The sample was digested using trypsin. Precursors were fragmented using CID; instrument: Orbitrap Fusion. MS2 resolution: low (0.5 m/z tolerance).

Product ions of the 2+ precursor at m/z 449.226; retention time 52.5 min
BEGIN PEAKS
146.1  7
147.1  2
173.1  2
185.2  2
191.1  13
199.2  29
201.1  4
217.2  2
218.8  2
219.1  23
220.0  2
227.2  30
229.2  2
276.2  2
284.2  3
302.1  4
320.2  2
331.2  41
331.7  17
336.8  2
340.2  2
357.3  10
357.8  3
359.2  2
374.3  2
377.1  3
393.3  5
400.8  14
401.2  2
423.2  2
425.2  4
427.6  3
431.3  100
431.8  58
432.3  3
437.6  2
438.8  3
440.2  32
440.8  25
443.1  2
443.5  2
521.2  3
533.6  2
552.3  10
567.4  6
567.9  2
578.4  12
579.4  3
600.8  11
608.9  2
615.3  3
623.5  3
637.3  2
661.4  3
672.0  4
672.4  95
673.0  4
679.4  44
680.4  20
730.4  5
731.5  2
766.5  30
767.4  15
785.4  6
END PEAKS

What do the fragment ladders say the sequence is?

The precursor has m/z 449.226 and charge 2+, which gives a neutral mass of 896.437 Da.

Here is the y series, read from the C-terminus and starting from water plus a proton (19.018):
y? 374.3: +355.3 = unidentified residues
y? 521.2: +146.9 = F
y? 578.4: +57.2 = G
y? 679.4: +101.0 = T
y? 766.5: +87.1 = S
Difference between MH+ and the last y ion: 130.9 = M

Beginning at a proton (1.007), read the b ions from the N-terminus:
b2 219.1: +218.1 = possibly A + F, or A + M(+15.99), or M + S
b3 320.2: +101.1 = T
b4 377.1: +56.9 = G

What the steps support is MSTGF<gap 355.3>; they leave the rest open.

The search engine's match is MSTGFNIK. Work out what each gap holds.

355.3 Da is NIK, whose residues add up to 355.222.
The peptide's calculated mass is 896.443 Da.

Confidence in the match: almost certain, 99%
Ions assigned: [(191.1, "a2+"), (201.1, "b2-H2O+"), (219.1, "b2+"), (302.1, "b3-H2O+"), (320.2, "b3+"), (357.3, "y3-NH3+"), (374.3, "y3+"), (377.1, "b4+"), (440.2, "precursor-H2O++"), (521.2, "y4+"), (578.4, "y5+"), (579.4, "y5+ isotope"), (661.4, "y6-H2O+"), (679.4, "y6+"), (680.4, "y6+ isotope"), (766.5, "y7+"), (767.4, "y7+ isotope")]